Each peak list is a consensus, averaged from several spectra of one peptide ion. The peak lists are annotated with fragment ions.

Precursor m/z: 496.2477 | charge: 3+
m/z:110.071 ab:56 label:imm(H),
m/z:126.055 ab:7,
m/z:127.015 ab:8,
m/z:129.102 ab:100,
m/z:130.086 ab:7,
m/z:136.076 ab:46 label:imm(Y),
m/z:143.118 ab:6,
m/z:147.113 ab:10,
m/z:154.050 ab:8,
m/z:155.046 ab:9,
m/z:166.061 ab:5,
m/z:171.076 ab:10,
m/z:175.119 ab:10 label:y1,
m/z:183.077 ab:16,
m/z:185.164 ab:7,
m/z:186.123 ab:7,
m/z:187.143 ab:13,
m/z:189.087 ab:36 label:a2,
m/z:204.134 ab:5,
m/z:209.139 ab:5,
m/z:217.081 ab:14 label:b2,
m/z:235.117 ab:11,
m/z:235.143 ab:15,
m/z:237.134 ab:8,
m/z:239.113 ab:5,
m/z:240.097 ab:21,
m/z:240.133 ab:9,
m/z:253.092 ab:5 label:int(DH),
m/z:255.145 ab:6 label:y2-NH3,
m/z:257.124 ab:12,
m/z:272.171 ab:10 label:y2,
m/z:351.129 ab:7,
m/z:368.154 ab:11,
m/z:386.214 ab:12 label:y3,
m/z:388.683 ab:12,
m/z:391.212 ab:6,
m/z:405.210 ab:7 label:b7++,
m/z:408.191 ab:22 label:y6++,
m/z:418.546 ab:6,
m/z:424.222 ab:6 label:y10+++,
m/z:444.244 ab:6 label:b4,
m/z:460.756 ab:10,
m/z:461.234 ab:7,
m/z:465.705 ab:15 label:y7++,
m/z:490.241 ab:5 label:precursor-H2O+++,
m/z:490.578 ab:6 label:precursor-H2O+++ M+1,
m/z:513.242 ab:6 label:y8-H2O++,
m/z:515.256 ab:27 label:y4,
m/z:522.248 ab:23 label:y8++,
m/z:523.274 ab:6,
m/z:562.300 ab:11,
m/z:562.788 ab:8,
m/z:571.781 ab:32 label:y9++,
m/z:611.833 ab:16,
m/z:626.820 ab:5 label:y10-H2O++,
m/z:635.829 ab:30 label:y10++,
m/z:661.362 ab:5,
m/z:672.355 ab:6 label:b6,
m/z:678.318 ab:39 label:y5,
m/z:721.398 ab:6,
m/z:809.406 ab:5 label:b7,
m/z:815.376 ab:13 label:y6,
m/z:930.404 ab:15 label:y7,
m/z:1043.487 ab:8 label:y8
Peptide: SEKVIDHYENPR - confident
Mods: none | Chemical formula: C64H99N19O22 | Calculated monoisotopic mass: 1485.7212 Da | Share of listed intensity explained: 53% | Protein: Iron-sulfur cluster assembly scaffold protein IscU (iscU, P0ACD4) | Location: 4-15 | Order taken from the database: S1-E2

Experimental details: Sample source (organism): Escherichia coli. Fragmentation mode: HCD.